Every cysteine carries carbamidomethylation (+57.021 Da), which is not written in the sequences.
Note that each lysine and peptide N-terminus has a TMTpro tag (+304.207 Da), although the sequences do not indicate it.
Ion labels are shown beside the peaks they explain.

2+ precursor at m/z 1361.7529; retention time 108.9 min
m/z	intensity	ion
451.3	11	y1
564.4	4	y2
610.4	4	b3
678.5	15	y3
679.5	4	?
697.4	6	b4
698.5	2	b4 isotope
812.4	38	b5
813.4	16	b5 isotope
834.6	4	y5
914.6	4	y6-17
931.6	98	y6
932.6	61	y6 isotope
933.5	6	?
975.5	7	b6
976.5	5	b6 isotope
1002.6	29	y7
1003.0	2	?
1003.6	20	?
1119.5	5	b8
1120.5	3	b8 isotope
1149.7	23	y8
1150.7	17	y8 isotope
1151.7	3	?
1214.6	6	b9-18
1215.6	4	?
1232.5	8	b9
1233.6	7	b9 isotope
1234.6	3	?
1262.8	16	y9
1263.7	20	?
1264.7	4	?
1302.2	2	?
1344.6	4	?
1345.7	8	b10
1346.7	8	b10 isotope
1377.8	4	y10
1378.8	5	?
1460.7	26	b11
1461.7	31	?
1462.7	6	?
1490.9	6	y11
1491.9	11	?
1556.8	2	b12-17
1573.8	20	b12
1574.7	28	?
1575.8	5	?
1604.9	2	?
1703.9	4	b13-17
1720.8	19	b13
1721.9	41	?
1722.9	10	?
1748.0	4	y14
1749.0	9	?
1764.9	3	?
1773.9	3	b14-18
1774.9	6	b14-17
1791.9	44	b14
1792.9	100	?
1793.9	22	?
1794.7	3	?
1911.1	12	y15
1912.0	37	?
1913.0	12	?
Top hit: ASFSN(deam)YGSILDIFAPGVNIK (0.98)
Calculated monoisotopic mass: 2721.4875 Da
Bonds covered: 15 of 19
Precursor neutral mass: 2721.491 Da

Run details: The sample was taken from Streptomyces formicae. Digest: trypsin. The measurements used Orbitrap Eclipse as the mass spectrometer and CID for fragmentation. Low-resolution MS/MS; allow 0.5 m/z on fragment masses.